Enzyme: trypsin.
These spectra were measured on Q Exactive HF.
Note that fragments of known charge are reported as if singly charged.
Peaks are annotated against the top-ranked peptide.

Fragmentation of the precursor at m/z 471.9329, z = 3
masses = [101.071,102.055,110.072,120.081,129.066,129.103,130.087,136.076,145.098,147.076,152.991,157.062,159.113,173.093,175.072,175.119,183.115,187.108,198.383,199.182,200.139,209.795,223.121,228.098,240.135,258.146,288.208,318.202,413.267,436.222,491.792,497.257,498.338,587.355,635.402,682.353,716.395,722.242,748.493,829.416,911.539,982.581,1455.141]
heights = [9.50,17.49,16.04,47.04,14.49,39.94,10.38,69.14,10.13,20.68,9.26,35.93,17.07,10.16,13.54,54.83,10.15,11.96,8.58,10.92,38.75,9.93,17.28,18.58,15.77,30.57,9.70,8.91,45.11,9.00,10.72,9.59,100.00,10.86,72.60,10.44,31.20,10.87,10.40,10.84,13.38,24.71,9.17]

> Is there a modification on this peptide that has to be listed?
No modifications to list.

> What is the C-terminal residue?
Arginine (R)

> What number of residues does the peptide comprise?
Residues: 13.

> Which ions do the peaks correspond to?
y1 at 175.119, y2 at 288.208, y4 at 498.338, y5 at 635.402, y5 2+ at 318.202, y6 at 748.493, y7 at 911.539, y8 at 982.581, y8 2+ at 491.792, b2 at 175.072, b2-H2O at 157.062, b3-H2O at 228.098, a2 at 147.076, internal-SV-CO at 159.113, internal-SV at 187.108, internal-ASV-H2O at 240.135, internal-ASV at 258.146, H immonium at 110.072, Y immonium at 136.076

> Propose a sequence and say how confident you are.
SSASVAYIHPILR (confidence 0.99)

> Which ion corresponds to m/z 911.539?
The annotation at m/z 911.539 is y7, which stands for the last 7 residues (YIHPILR), charge 1+.

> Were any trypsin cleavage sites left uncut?
Zero missed sites.